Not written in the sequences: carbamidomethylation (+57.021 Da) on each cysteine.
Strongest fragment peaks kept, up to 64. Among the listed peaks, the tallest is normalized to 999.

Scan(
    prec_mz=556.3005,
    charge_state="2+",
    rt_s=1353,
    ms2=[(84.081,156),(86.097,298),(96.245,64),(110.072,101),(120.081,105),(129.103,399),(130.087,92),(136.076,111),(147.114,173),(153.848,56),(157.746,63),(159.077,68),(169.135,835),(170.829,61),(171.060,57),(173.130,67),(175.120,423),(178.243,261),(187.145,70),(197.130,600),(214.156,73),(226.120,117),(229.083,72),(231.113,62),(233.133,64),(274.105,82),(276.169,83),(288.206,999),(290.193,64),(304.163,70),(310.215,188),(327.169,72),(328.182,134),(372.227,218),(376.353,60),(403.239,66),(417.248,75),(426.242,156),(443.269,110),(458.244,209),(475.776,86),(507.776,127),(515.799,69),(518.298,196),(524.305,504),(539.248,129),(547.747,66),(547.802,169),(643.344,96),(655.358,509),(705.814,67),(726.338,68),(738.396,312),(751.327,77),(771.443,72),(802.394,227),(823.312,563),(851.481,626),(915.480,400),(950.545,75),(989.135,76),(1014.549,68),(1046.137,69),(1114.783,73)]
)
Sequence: PVLM(+15.99)HTIER
Conf.: high
Mods: oxidation on M4
Elemental formula: C48H82N14O14S
Theoretical neutral mass: 1110.5856 Da
Error: +0.8 ppm
Matched intensity: 53%
Cleavages seen: 8 of 8
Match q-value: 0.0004
Order taken from the database: none
Explained peaks: immonium L/I at 86.10, immonium H at 110.07, a(2) at 169.14, y(1) at 175.12, b(2) at 197.13, y(2) at 304.16, b(3) at 310.22, y(5)^2 at 328.18, y(3) at 417.25, y(7)-CH4SO^2 at 426.24, y(7)^2 at 458.24, y(8)-CH4SO^2 at 475.78, y(8)^2 at 507.78, y(4) at 518.30, precursor-CH4SO^2 at 524.31, y(5) at 655.36, y(6)-CH4SO at 738.40, y(6) at 802.39, y(7)-CH4SO at 851.48, y(7) at 915.48, y(8)-CH4SO at 950.55, y(8) at 1014.55

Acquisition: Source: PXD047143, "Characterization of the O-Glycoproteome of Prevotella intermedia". This one is from Prevotella intermedia ATCC 25611 = DSM 20706. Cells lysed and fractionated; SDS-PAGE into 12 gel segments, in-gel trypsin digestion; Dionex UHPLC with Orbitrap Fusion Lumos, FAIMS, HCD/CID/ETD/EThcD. Recorded for this sample: strain: ATCC 25611. Digestion was done with trypsin. The measurements used Orbitrap Fusion Lumos as the mass spectrometer and HCD for fragmentation.